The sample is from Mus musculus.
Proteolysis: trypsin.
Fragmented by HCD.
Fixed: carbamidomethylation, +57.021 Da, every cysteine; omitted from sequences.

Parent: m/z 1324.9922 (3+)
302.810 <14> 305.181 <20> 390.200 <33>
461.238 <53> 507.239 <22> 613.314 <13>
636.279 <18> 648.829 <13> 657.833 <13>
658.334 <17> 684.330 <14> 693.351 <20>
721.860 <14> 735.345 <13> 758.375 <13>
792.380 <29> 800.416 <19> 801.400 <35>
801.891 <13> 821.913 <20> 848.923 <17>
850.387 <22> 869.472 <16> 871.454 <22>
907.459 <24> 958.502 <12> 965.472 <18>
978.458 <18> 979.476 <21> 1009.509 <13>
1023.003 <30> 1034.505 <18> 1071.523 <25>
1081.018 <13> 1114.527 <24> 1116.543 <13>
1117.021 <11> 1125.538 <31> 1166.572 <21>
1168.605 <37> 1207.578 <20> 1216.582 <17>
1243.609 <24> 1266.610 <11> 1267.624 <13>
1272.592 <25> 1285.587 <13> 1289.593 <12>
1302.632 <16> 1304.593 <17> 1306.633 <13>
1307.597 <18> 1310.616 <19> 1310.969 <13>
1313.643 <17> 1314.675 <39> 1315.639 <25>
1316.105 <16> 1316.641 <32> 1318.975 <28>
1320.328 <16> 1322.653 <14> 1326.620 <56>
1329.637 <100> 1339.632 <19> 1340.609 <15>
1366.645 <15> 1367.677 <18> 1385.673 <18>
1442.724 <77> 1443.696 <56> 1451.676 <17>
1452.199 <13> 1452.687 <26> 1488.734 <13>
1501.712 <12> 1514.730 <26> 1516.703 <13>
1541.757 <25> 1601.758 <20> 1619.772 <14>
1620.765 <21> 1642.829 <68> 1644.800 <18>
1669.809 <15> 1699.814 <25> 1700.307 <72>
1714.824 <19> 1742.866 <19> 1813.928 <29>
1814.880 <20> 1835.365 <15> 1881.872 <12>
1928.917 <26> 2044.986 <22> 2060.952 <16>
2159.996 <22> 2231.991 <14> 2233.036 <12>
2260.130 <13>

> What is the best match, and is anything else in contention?
RTGPAATTLSDTAAAESLVDSSEVTVIGFFKDVESDSAK - 99%

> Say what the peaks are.
  305.18 y3
  507.24 y5
  613.31 b13-H2O²⁺
  636.28 y6
  648.83 b14-H2O²⁺
  657.83 b14²⁺
  658.33 b14²⁺+i
  693.35 b15²⁺
  721.86 y13²⁺
  735.35 y7
  792.38 b17-H2O²⁺
  801.40 b17²⁺
  821.91 y15²⁺
  848.92 b18-H2O²⁺
  850.39 y8
  869.47 b9
  871.45 y16²⁺
  907.46 b19²⁺
  978.46 y9
  979.48 y18²⁺
  1023.00 y19²⁺
  1071.52 b11
  1116.54 b23²⁺
  1125.54 y10
  1207.58 b25-H2O²⁺
  1216.58 b25²⁺
  1243.61 b13
  1272.59 y11
  1313.64 b27-H2O²⁺
  1314.68 b14
  1318.98 precursor-H2O³⁺
  1322.65 b27²⁺
  1329.64 y12
  1367.68 b15-H2O
  1385.67 b15
  1442.72 y13
  1451.68 y28²⁺
  1514.73 b16
  1541.76 y14
  1601.76 b17
  1619.77 b32²⁺
  1642.83 y15
  1714.82 b18
  1813.93 b19
  1928.92 b20
  2044.99 y19
  2160.00 y20

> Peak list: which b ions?
b9, b11, b13, b14, b15, b16, b17, b18, b19, b20, b23, b25, b27 and b32.

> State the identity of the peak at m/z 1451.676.
Identity of m/z 1451.676: y28²⁺ - the last 28 residues (TAAAESLVDSSEVTVIGFFKDVESDSAK), charge 2+.

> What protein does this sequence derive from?
Protein disulfide-isomerase (P4hb, P09103), residues 134 to 172.

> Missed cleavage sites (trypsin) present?
No cut occurred after R1 and K31, so the count is 2.